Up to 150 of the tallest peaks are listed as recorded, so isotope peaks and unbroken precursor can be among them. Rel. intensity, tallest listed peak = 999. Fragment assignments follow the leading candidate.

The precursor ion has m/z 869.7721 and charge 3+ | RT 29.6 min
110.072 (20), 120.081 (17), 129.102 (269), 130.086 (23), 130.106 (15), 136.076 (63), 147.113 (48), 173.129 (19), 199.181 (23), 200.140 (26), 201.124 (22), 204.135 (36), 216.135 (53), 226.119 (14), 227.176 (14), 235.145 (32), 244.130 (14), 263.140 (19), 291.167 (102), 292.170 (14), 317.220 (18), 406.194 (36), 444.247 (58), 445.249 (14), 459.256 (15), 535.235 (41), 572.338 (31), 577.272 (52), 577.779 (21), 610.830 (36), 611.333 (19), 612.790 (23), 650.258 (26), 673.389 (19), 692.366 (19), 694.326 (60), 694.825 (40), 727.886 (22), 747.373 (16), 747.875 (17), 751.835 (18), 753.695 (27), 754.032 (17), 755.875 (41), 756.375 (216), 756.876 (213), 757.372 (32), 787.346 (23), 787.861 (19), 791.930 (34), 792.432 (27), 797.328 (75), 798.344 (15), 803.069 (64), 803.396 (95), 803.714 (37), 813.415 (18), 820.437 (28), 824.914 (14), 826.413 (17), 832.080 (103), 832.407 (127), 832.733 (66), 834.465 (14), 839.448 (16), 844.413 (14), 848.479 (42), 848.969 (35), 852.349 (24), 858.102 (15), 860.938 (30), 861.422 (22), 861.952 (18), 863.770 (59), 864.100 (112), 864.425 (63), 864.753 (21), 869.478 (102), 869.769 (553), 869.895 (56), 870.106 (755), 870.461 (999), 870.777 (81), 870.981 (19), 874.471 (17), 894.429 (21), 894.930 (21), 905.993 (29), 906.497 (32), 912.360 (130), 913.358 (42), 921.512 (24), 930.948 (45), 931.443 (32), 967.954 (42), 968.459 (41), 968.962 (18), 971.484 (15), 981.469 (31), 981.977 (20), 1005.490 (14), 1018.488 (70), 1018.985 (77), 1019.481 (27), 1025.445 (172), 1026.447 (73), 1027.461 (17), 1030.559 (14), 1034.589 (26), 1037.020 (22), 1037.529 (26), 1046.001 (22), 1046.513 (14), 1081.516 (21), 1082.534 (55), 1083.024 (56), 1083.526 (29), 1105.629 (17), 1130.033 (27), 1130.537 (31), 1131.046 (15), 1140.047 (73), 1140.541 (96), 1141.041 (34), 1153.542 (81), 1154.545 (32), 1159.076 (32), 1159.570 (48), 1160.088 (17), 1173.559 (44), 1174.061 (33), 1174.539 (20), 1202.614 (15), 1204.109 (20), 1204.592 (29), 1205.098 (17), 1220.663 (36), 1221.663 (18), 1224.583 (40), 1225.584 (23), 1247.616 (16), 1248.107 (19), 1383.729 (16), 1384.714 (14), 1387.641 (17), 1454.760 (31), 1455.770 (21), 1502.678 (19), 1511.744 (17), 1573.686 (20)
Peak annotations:
147.113,y1
204.135,y2
291.167,y3
406.194,y4
535.235,y5
650.258,y6
797.328,y7
912.360,y8
1025.445,y9
1153.542,y10
577.272,y10^2+
1224.583,y11
612.790,y11^2+
1387.641,y12
694.326,y12^2+
1502.678,y13
751.835,y13^2+
1573.686,y14
787.346,y14^2+
894.429,y16^2+
967.954,y17^2+
1018.488,y18^2+
1082.534,y19^2+
1140.047,y20^2+
1204.109,y21^2+
1247.616,y22^2+
201.124,b2
444.247,b4
572.338,b5
673.389,b6
921.512,b8
1034.589,b9
1105.629,b10
1220.663,b11
610.830,b11^2+
1383.729,b12
692.366,b12^2+
1454.760,b13
727.886,b13^2+
791.930,b14^2+
848.479,b15^2+
905.993,b16^2+
1037.020,b18^2+
1159.076,b20^2+
129.102,y1-18
130.086,y1-17
839.448,b15-18^2+
173.129,a2
863.770,p-18^3+
864.100,p-17^3+
869.769,p^3+
200.140,internal AK
216.135,internal SK
244.130,internal KD
459.256,internal SKDK
120.081,immonium F
136.076,immonium Y
130.106,y1-18 isotope
292.170,y3 isotope
445.249,b4 isotope
577.779,y10^2+ isotope
611.333,b11^2+ isotope
694.825,y12^2+ isotope
792.432,b14^2+ isotope
870.106,p^3+ isotope
894.930,y16^2+ isotope
906.497,b16^2+ isotope
913.358,y8 isotope
968.459,y17^2+ isotope
968.962,y17^2+ 2nd isotope
1018.985,y18^2+ isotope
1019.481,y18^2+ 2nd isotope
1026.447,y9 isotope
1037.529,b18^2+ isotope
1140.541,y20^2+ isotope
1141.041,y20^2+ 2nd isotope
1154.545,y10 isotope
1159.570,b20^2+ isotope
1221.663,b11 isotope
1225.584,y11 isotope
1455.770,b13 isotope
Top hit: ISKDKTFTIADYAKLDFDEDSGK
Probability correct: 99%
Modifications: none
Molecular formula: C116H179N27O41
Monoisotopic mass: 2606.2752 Da
Protein match: S-layer protein (slp, Q6M088)

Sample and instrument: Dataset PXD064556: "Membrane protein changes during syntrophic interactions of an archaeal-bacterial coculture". Species in the dataset: Nitratidesulfovibrio vulgaris str. Hildenborough and Methanococcus maripaludis S2. Protease: trypsin. Fragmentation by HCD; spectra measured on Orbitrap Exploris 480.